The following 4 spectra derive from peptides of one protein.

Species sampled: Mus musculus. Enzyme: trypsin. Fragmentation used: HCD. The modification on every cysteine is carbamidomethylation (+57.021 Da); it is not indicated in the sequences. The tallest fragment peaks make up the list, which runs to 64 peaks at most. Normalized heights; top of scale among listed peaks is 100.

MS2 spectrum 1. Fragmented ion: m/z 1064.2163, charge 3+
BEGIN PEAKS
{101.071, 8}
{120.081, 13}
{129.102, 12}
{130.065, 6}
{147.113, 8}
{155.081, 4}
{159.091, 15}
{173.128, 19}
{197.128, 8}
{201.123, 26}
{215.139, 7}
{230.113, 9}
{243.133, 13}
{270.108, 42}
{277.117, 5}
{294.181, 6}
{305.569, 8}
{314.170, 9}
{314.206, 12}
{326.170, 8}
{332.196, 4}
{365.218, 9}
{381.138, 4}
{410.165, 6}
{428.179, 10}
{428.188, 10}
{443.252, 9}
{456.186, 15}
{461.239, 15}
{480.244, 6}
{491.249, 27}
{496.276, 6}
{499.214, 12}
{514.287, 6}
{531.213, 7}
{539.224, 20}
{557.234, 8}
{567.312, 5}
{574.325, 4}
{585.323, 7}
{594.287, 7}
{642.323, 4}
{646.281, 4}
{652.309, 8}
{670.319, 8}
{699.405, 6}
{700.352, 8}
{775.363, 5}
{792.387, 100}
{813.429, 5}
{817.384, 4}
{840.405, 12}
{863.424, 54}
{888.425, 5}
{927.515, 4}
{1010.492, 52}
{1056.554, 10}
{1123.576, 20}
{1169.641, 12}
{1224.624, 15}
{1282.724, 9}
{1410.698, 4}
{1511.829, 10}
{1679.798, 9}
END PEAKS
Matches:
* SLLEAADLKDLLTQPGDWTLFAPTNDAFK: near certain
Assigned peaks: imm. Q at 101.071, imm. F at 120.081, y1-H2O at 129.102, y1 at 147.113, internal-PG at 155.081, imm. W at 159.091, a2 at 173.128, internal-LT-H2O at 197.128, b2 at 201.123, internal-LT at 215.139, internal-TQ at 230.113, internal-LE at 243.133, internal-PGD at 270.108, y2 at 294.181, internal-LEA at 314.170, b3 at 314.206, internal-LFA at 332.196, y3 at 365.218, internal-PTND at 428.179, b4 at 443.252, internal-PGDW at 456.186, y4 at 480.244, b5-H2O at 496.276, internal-PTNDA at 499.214, b5 at 514.287, internal-PGDWT at 557.234, b6-H2O at 567.312, b6 at 585.323, y5 at 594.287, internal-PTNDAF at 646.281, internal-PGDWTL at 670.319, b7 at 700.352, y7-NH3 at 775.363, y7 at 792.387, b8 at 813.429, y15^2 at 840.405, y8 at 863.424, y9 at 1010.492, b10 at 1056.554, y10 at 1123.576, b11 at 1169.641, y11 at 1224.624, b12 at 1282.724, y12 at 1410.698, b14 at 1511.829, y15 at 1679.798

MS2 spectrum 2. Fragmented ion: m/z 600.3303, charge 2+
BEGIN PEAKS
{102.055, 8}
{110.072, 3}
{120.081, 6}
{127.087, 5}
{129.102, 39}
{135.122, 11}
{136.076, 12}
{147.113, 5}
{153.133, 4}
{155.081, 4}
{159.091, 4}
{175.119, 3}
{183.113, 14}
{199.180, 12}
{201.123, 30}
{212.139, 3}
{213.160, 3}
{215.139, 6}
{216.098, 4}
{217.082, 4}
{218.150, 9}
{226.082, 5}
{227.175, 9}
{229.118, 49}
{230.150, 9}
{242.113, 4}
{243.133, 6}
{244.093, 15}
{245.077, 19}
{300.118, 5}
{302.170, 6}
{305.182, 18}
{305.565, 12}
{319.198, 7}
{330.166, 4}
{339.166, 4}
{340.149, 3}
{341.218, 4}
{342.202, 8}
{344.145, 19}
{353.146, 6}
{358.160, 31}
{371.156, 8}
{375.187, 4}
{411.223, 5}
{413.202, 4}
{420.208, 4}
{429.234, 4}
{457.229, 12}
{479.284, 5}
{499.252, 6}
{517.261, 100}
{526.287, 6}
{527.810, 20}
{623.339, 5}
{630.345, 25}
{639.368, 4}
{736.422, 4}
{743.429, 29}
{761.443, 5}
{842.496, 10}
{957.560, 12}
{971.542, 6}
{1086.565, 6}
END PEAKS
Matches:
* IDEVLIPDSAK: near certain
Assigned peaks: imm. E at 102.055, y1-H2O at 129.102, y1 at 147.113, internal-LI-CO at 199.180, a2 at 201.123, internal-VL at 213.160, internal-DE-CO at 217.082, y2 at 218.150, internal-LI at 227.175, b2 at 229.118, internal-DE at 245.077, internal-PDS at 300.118, y3 at 305.182, a3 at 330.166, b3-H2O at 340.149, internal-EVL at 342.202, internal-DEV at 344.145, b3 at 358.160, internal-PDSA at 371.156, internal-IPDS at 413.202, y4 at 420.208, a4 at 429.234, b4 at 457.229, y5-H2O at 499.252, y5 at 517.261, y6 at 630.345, y7 at 743.429, y8 at 842.496, y9 at 971.542, y10 at 1086.565

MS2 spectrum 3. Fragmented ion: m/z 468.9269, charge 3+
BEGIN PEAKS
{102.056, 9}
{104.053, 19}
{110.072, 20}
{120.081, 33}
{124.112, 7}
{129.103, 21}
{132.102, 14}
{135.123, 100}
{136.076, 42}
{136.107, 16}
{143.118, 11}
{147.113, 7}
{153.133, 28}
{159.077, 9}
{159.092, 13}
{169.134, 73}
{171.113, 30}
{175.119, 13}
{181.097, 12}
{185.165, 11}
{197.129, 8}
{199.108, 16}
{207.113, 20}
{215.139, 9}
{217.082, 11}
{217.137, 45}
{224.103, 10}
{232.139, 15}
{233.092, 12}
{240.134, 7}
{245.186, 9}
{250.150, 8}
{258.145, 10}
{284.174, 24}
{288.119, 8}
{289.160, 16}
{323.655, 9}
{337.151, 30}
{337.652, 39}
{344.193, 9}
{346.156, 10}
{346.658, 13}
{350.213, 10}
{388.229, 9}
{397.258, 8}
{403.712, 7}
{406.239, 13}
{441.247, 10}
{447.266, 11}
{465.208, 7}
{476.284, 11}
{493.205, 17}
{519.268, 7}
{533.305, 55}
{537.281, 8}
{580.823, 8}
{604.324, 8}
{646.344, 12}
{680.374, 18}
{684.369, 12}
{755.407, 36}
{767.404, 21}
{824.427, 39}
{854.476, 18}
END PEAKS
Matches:
* IMGDK[Label:13C(6)]VASEALMK[Label:13C(6)]: near certain
Assigned peaks: imm. E at 102.056, imm. M at 104.053, y1-H2O at 135.123, y1-NH3 at 136.107, y1 at 153.133, a2 at 217.137, y2 at 284.174, y3 at 397.258, y11^2 at 580.823, y12^2 at 646.344, y6 at 684.369, y7 at 755.407, y8 at 854.476

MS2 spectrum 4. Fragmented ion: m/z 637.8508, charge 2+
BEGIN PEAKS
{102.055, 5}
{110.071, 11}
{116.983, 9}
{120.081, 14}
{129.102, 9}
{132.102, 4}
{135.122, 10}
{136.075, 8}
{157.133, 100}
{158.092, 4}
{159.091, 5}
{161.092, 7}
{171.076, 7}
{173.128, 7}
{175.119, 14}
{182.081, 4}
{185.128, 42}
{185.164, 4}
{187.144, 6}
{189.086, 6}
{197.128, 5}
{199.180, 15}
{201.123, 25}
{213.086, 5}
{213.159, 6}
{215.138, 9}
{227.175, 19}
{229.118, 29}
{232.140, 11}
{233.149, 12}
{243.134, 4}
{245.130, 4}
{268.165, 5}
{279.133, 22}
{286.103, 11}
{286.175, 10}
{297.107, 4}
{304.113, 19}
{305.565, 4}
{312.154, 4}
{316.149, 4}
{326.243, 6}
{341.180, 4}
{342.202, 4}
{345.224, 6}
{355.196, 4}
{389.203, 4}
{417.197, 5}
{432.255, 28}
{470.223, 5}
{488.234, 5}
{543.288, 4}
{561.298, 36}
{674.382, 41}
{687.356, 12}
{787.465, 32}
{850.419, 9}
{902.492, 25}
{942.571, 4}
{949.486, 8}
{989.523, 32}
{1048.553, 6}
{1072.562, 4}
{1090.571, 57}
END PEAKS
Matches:
* AITSDLLESLGR: near certain
Assigned peaks: imm. E at 102.055, a2 at 157.133, y1-NH3 at 158.092, internal-TS-CO at 161.092, internal-TS-H2O at 171.076, internal-SL-CO at 173.128, y1 at 175.119, b2 at 185.128, internal-IT-CO at 187.144, internal-TS at 189.086, internal-IT-H2O at 197.128, internal-LL-CO at 199.180, internal-SL at 201.123, internal-IT at 215.138, internal-LL at 227.175, internal-DL at 229.118, y2 at 232.140, internal-LE at 243.134, b3-H2O at 268.165, internal-TSD-H2O at 286.103, b3 at 286.175, internal-TSD at 304.113, internal-SDL at 316.149, internal-DLL at 342.202, y3 at 345.224, b4-H2O at 355.196, internal-ITSD at 417.197, y4 at 432.255, b5-H2O at 470.223, b5 at 488.234, y5-H2O at 543.288, y5 at 561.298, y6 at 674.382, y7 at 787.465, y8 at 902.492, y9 at 989.523, y10-H2O at 1072.562, y10 at 1090.571

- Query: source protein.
  Periostin (Postn, Q62009).

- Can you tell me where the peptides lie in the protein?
  AITSDLLESLGR (256-267), IMGDKVASEALMK (292-304), IDEVLIPDSAK (363-373), SLLEAADLKDLLTQPGDWTLFAPTNDAFK (516-544).

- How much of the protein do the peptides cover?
  65 out of 838 residues (8%).